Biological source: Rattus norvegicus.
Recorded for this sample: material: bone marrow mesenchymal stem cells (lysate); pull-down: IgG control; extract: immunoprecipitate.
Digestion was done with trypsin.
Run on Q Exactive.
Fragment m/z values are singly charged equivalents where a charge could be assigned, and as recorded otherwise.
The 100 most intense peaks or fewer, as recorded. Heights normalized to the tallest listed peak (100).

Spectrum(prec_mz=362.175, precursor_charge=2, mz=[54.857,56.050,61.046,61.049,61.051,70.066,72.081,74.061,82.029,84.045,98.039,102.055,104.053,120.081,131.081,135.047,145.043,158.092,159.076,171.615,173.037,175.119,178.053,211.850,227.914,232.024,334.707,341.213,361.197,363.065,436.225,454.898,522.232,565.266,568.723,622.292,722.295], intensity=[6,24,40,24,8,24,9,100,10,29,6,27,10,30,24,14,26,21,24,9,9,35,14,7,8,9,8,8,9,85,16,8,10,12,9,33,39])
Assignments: 175.119 is y1 +R, 565.266 is y5, 622.292 is y6 +G, 159.076 is b2 +TG, 158.092 is y1-17, 74.061 is a1, 131.081 is a2, 84.045 is immonium E-18, 102.055 is immonium E, 120.081 is immonium F
Top candidate: TGFEGGR, probability 85%
Monoisotopic mass: 722.3348 Da | Share of listed intensity explained: 43% | Cleavages seen: 3 of 6 | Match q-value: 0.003 | From protein: MIA SH3 domain containing (Mia, A0ABK0LEQ8) | Precursor neutral mass: 722.335 Da | Residues whose order the peaks leave open: F3-G6